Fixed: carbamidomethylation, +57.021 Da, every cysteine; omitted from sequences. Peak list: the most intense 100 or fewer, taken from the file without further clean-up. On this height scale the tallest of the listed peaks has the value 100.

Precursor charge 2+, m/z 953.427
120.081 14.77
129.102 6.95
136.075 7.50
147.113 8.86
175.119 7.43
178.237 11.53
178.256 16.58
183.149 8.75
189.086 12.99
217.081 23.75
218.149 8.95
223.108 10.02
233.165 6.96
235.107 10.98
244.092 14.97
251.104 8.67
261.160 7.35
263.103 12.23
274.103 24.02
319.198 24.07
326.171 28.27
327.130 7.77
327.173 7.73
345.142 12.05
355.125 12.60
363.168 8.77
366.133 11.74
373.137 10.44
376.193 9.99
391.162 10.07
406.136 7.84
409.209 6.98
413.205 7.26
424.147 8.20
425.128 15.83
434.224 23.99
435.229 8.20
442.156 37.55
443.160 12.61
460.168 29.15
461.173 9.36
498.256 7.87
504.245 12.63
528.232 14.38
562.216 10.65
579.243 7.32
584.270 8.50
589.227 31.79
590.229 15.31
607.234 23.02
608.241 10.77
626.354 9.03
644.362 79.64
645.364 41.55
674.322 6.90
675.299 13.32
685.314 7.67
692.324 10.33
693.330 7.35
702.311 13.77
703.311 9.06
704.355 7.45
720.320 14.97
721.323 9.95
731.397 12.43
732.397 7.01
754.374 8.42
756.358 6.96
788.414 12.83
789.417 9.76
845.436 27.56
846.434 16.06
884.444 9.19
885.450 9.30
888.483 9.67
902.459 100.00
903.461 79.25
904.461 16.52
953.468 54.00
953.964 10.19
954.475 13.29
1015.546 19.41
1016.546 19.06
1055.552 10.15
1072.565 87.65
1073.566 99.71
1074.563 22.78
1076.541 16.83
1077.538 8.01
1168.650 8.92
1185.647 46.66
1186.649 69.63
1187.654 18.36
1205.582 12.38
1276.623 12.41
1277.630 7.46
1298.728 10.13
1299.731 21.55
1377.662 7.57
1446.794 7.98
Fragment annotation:
  175.119 y1
  504.245 y4
  704.355 y6
  888.483 y8
  1076.541 y10
  1205.582 y11
  1276.623 y12
  1377.662 y13
  251.104 b2
  366.133 b3
  223.108 a2
  136.075 Imm-Y
  1077.538 y10 M+1
  1277.630 y12 M+1
ID: SYDYTAEGMALSLEEAR, 90%
Mods: none; Elemental formula: C81H124N20O31S; Monoisotopic mass: 1904.8462 Da; Explained intensity: 8%; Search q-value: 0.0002
Likely co-fragmented peptide: SEGADFIIGIGGGSPLDTAK (2+, m/z 952.99): y1 147.113, b2 217.081, y2 218.149, b3 274.103, y3 319.198, b4 345.142, y4 434.224, b5 460.168, b6 607.234, y6 644.362, b7 720.320, y7 731.397, y8 788.414, y9 845.436, y10 902.459, y11 1015.546, y12 1072.565, y13 1185.647, y14 1298.728

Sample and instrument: Organism of origin: Moorella thermoacetica ATCC 39073. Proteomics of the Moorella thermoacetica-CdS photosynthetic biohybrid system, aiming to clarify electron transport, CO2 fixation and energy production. Conditions of this sample: strain: ATCC 39073. The protein sample was treated with trypsin for digestion. Fragment spectra were generated by HCD and measured on Orbitrap Fusion Lumos.